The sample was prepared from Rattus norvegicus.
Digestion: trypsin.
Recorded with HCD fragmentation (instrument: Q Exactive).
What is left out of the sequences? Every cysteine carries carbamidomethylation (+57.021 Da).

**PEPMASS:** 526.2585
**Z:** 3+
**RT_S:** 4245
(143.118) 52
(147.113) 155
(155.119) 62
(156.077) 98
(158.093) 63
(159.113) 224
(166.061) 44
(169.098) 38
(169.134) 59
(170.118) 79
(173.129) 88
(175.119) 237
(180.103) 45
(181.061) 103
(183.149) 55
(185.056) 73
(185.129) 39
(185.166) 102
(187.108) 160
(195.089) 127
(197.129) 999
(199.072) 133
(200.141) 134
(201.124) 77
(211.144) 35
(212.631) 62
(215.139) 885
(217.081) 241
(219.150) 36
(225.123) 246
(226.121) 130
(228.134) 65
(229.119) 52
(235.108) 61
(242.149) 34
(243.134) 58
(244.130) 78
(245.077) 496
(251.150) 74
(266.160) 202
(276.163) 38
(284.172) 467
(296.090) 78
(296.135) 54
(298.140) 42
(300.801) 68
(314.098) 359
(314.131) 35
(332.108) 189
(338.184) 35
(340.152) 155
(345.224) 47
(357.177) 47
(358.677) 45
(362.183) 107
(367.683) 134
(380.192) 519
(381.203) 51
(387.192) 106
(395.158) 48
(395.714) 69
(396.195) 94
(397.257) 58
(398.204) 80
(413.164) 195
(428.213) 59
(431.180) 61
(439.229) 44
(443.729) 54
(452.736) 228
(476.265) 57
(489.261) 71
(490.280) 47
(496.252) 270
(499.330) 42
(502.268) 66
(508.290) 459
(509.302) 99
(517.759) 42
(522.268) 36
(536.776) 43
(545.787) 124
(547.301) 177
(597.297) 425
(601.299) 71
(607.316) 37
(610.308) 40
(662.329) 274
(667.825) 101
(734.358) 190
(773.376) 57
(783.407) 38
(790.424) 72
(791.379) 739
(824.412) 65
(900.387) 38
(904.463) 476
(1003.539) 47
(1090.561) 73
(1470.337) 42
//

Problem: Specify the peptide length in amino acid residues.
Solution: Its length is 14 residues.

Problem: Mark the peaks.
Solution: 215.139 a2 | 791.379 y7 | 904.463 y8 | 597.297 y5 | 314.098 int. DES-H2O | 496.252 y4 | 225.123 b2-H2O | 175.119 y1 | 452.736 y8^2 | 734.358 y6 | 332.108 int. DES | 340.152 b3-H2O | 367.683 y6^2 | 545.787 y10^2 | 387.192 y7-H2O^2 | 667.825 y12^2 | 396.195 y7^2 | 1090.561 y10 | 601.299 y11-H2O^2 | 502.268 y9^2 | 158.093 y1-NH3 | 431.180 int. DESV | 243.134 b2 | 773.376 y7-H2O | 296.135 int. GHT | 443.729 y8-H2O^2 | 1003.539 y9 | 358.677 y6-H2O^2 | 439.229 y3 | 536.776 y10-H2O^2 | 610.308 y11^2 | 338.184 y2

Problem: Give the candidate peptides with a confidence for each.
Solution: EIDESVLGHTGTYR, 99%

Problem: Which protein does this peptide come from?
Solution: Mitochondrial import inner membrane translocase subunit TIM44 (Timm44, O35094), residues 190 to 203.

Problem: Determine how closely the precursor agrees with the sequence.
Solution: The theoretical m/z is 526.2582, which gives an error of +0.5 ppm.

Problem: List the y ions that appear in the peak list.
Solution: y1, y2, y3, y4, y5, y6, y7, y8, y9, y10, y11 and y12.

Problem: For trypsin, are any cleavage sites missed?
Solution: None present.